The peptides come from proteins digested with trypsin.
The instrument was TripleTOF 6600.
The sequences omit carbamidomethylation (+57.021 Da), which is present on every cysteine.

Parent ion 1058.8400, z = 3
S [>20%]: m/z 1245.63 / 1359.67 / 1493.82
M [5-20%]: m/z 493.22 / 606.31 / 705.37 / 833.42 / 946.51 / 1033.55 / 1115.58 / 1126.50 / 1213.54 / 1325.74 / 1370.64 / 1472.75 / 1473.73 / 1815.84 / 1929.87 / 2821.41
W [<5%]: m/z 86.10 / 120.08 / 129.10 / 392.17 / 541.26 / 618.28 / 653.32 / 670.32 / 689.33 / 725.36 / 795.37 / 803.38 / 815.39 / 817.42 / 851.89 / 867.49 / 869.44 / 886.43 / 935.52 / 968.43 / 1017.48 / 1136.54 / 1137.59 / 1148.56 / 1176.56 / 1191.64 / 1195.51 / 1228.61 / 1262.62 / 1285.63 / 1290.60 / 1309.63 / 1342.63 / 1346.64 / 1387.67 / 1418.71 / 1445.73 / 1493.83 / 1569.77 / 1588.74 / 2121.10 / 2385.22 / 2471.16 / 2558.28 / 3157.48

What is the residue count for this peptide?
Peptide length = 29 residues.

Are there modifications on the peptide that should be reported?
No reportable modification.

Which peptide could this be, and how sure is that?
SPNPEKAEDSASFLDNINPDSLQVLTGCR (prob. 0.99)

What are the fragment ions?
immonium L/I at 86.10, immonium F at 120.08, y3+ at 392.17, y4+ at 493.22, PDSLQ internal at 541.26, y5+ at 606.31, b6+ at 653.32, y6+ at 705.37, y7+ at 833.42, b16++ at 851.89, y8+ at 946.51, b9+ at 968.43, y9+ at 1033.55, b11+ at 1126.50, y10+ at 1148.56, b12-H2O+ at 1195.51, b12+ at 1213.54, y11-NH3+ at 1228.61, y11+ at 1245.63, y12-NH3+ at 1342.63, y12+ at 1359.67, y13+ at 1472.75, y14-NH3+ at 1569.77, b15+ at 1588.74, b17+ at 1815.84, b18+ at 1929.87

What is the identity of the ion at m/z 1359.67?
m/z 1359.67 is y12+: the last 12 residues (NPDSLQVLTGCR), charge 1+.

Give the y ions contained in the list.
y3, y4, y5, y6, y7, y8, y9, y10, y11, y12 and y13.

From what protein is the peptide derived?
Glutamine--tRNA ligase/YqeY domain fusion protein (U0037_19335, A0ACD4XLU4), residues 490 to 518; the same sequence is also encoded elsewhere (other genes: 1).

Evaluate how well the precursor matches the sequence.
The computed m/z is 1058.8385; the error is therefore +1.5 ppm.